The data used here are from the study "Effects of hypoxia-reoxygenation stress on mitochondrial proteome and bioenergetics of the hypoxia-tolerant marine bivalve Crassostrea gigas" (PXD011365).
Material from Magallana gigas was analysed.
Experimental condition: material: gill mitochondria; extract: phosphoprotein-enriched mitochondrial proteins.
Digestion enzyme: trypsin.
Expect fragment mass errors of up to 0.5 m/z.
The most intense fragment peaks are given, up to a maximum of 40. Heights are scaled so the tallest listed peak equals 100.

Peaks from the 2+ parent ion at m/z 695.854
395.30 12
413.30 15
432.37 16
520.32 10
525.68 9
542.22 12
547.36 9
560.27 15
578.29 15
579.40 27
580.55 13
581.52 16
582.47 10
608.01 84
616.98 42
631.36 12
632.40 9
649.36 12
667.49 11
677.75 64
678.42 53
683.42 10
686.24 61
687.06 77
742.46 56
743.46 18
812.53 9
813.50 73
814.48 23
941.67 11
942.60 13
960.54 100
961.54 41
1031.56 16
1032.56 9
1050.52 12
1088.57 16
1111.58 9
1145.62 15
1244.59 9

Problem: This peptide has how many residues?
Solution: Number of residues: 14.

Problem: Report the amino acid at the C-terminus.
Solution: Lysine, written K.

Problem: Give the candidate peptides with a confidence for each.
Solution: ASSGGAFAYFTALK 99%

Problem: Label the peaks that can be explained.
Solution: 960.54 (y8), 608.01 (y12-H2O(2+)), 687.06 (parent-H2O(2+)), 813.50 (y7), 742.46 (y6), 616.98 (y12(2+)), 961.54 (y8 13C), 579.40 (y5), 814.48 (y7 13C), 743.46 (y6 13C), 1088.57 (y10), 432.37 (y4), 1031.56 (y9), 1145.62 (y11), 413.30 (b6-H2O), 560.27 (b7-H2O), 578.29 (b7), 580.55 (y5 13C), 649.36 (b8), 631.36 (b8-H2O), 812.53 (b9), 1244.59 (b13), 1032.56 (y9 13C)

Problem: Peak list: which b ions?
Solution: b7, b8, b9 and b13.